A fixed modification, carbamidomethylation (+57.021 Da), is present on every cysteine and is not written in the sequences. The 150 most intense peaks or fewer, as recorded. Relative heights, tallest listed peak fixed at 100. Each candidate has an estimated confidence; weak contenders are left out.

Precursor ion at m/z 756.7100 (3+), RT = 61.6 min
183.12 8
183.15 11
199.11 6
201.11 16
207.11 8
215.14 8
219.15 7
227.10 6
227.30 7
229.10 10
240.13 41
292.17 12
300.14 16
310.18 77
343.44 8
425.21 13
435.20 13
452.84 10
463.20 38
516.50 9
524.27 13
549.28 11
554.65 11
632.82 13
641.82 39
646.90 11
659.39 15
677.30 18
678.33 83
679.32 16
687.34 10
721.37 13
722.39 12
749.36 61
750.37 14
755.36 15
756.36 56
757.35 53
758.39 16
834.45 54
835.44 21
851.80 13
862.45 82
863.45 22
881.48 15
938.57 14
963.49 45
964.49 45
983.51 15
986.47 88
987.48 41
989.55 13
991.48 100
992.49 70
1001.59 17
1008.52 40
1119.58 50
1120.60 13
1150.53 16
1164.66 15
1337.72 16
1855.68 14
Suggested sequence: RASAYEALEKYPMAYVDYK
Posterior probability: 0.99
Also possible: nothing close
Mods: none | Chemical formula: C104H154N24O31S | Calculated monoisotopic mass: 2267.0933 Da | Error: +6.6 ppm | Intensity explained: 65% | Protein match: Mitochondrial import receptor subunit TOM34 (TOMM34, Q15785) | Species: Homo sapiens | Neutral mass: 2267.108 Da | Order not shown by the fragments: R1-Y5, P12-A14, Y18-K19
Annotation: internal PM-CO = 201.11, internal PM = 229.10, y2-H2O = 292.17, internal PMA = 300.14, y2 = 310.18, y3 = 425.21, internal YPMA = 463.20, y4 = 524.27, b5 = 549.28, b11-H2O++ = 632.82, b11++ = 641.82, internal PMAYVD = 677.30, b6 = 678.33, y5 = 687.34, a7 = 721.37, b7 = 749.36, a8 = 834.45, a8 13C = 835.44, b8 = 862.45, b8 13C = 863.45, a9 = 963.49, a9 13C = 964.49, y8 = 986.47, y8 13C = 987.48, b9 = 991.48, b9 13C = 992.49, b10 = 1119.58

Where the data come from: Sample source (organism): Homo sapiens. Sample conditions: material: cultured colon cancer cells; method: Q Exactive LC-MS/MS. Proteins were subjected to digestion with trypsin. Peptides were fragmented with HCD.